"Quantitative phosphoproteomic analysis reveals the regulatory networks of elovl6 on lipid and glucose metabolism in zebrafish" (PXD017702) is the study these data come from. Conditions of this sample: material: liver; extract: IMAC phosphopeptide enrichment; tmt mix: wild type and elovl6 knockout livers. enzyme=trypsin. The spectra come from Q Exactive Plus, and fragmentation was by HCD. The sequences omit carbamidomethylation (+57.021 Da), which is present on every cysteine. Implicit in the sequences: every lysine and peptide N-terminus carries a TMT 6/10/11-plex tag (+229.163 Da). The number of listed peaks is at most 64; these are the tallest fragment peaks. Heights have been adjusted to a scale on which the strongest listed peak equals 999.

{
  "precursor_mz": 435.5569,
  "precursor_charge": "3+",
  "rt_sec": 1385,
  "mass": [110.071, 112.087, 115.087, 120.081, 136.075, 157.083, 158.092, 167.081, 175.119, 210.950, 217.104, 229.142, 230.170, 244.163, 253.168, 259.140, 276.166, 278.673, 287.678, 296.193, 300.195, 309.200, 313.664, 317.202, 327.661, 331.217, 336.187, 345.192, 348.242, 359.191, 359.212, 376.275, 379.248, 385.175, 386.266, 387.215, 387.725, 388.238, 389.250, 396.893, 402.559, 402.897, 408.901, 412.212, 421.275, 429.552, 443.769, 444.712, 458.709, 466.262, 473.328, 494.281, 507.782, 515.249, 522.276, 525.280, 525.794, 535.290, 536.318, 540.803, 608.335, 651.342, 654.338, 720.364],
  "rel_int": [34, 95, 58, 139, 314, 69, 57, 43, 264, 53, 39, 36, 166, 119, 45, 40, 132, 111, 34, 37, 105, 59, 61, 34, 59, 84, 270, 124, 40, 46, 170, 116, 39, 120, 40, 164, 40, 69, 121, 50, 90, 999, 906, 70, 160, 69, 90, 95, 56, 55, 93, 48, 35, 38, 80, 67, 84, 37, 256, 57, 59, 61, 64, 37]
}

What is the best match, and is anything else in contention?
TRS[Phospho]DFLTR (high)

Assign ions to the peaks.
* 402.897 = p-H3PO4³⁺
* 336.187 = b4-H3PO4²⁺
* 175.119 = y1
* 536.318 = y4
* 230.170 = tag ion
* 120.081 = imm F
* 276.166 = y2
* 389.250 = y3
* 385.175 = b4²⁺
* 244.163 = b2²⁺
* 278.673 = b3-H3PO4²⁺
* 112.087 = imm R-NH3
* 331.217 = b1
* 429.552 = p-H2O³⁺
* 651.342 = y5
* 327.661 = b3²⁺
* 158.092 = y1-NH3
* 458.709 = b5²⁺
* 466.262 = b6-H3PO4²⁺
* 259.140 = y2-NH3
* 515.249 = b6²⁺
* 720.364 = y6-H3PO4

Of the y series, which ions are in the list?
y1, y2, y3, y4 and y5.

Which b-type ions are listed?
b1, b2, b3, b4, b5 and b6.